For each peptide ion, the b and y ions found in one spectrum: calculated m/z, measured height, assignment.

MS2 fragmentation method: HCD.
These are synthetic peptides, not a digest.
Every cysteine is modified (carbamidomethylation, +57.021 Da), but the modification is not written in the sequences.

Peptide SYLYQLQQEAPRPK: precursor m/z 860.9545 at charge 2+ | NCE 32
147.113(2) [y1]
244.166(10) [y2]
251.103(100) [b2]
364.187(81) [b3]
400.267(4) [y3]
477.262(2) [y8(2+)]
497.319(65) [y4]
527.250(16) [b4]
533.804(4) [y9(2+)]
568.357(56) [y5]
597.833(7) [y10(2+)]
655.309(8) [b5]
679.365(25) [y11(2+)]
697.399(31) [y6]
735.907(17) [y12(2+)]
768.393(11) [b6]
817.438(3) [y13(2+)]
825.458(57) [y7]
896.451(2) [b7]
953.516(89) [y8]
1024.510(2) [b8]
1066.600(90) [y9]
1153.552(2) [b9]
1194.659(68) [y10]
1357.722(48) [y11]
1470.806(11) [y12]
1477.743(3) [b12]

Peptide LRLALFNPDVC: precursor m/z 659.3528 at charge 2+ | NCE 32
179.048(65) [y1]
270.192(2) [b2]
278.117(26) [y2]
414.758(3) [b7(2+)]
454.314(4) [b4]
490.197(30) [y4]
520.798(2) [b9(2+)]
567.398(15) [b5]
604.240(3) [y5]
714.466(28) [b6]
828.509(92) [b7]
1040.589(100) [b9]
1139.657(18) [b10]

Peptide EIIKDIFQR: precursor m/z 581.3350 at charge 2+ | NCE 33
175.119(12) [y1]
243.134(39) [b2]
303.178(4) [y2]
356.218(3) [b3]
403.730(32) [y6(2+)]
450.246(17) [y3]
460.272(28) [y7(2+)]
516.814(6) [y8(2+)]
563.330(41) [y4]
599.340(4) [b5]
678.357(100) [y5]
712.424(1) [b6]
806.452(88) [y6]
919.536(53) [y7]